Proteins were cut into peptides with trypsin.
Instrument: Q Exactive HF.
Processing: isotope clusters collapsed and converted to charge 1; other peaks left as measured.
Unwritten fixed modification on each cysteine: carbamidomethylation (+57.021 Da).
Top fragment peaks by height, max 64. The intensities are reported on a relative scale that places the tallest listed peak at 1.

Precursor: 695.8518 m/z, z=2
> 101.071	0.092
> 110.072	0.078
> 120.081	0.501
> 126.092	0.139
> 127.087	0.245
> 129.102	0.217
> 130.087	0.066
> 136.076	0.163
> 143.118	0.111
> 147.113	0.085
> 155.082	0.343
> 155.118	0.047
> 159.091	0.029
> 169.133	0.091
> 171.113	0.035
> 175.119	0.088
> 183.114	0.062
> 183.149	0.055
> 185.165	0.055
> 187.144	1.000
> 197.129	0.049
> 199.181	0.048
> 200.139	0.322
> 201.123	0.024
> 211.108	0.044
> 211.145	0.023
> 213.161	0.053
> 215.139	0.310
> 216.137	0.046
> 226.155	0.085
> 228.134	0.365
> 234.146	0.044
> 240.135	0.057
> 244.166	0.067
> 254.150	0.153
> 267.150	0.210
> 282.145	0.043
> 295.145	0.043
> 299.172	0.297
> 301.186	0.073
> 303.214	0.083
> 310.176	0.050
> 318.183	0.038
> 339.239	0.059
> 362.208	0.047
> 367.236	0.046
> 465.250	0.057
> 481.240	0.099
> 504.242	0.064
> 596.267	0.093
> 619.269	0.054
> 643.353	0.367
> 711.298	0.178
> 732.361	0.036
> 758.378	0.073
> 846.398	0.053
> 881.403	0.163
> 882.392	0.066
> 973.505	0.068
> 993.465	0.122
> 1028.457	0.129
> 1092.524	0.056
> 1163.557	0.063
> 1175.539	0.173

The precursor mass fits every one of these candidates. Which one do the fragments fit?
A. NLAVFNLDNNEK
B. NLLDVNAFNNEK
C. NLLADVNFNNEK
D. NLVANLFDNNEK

Candidate A, NLAVFNLDNNEK.

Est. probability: 0.99
Explained peaks:
imm F: 120.081
y(1)-H2O: 129.102
y(1)-NH3: 130.087
y(1): 147.113
a(2): 200.139
b(2)-NH3: 211.108
b(2): 228.134
b(3)-NH3: 282.145
b(3): 299.172
internal AVF: 318.183
y(4): 504.242
y(5): 619.269
y(7): 846.398
y(8): 993.465
y(9): 1092.524